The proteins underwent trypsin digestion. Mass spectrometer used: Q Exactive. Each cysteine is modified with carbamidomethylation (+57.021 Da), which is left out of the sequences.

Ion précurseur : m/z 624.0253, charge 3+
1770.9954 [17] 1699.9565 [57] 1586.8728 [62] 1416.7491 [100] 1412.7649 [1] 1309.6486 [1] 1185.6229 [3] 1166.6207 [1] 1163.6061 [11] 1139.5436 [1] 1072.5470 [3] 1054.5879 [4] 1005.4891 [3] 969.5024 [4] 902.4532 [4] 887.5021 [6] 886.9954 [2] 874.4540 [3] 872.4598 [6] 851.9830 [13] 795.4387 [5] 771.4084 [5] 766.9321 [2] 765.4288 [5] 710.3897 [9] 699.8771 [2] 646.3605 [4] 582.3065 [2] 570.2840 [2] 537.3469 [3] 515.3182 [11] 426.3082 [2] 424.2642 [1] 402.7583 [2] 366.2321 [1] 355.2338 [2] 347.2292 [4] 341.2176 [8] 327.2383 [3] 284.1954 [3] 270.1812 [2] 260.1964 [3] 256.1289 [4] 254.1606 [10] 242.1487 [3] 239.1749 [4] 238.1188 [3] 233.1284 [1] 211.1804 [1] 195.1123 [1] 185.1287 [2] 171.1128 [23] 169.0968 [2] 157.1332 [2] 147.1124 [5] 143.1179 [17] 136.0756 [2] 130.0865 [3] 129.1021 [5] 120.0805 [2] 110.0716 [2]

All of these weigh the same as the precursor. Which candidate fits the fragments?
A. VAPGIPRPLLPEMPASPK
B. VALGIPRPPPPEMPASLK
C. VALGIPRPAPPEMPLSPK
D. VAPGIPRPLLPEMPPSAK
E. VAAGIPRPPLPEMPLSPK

Choice B (VALGIPRPPPPEMPASLK).

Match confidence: 99%
Annotation:
129.10  y1-H2O
130.09  y1-NH3
143.12  a2
147.11  y1
157.13  internal-AL-CO
169.10  internal-PA
171.11  b2
185.13  internal-AL
195.11  internal-PP
238.12  internal-PAS-H2O
242.15  internal-ALG
254.16  internal-PR
256.13  internal-PAS
260.20  y2
284.20  b3
341.22  b4
347.23  y3
355.23  internal-ALGI
402.76  b8²⁺
424.26  internal-GIPR
515.32  y5
582.31  y11²⁺
646.36  y6
699.88  y13-H2O²⁺
765.43  y14²⁺
872.46  y8
969.50  y9
1163.61  y11
1586.87  y15
1699.96  y16
1771.00  y17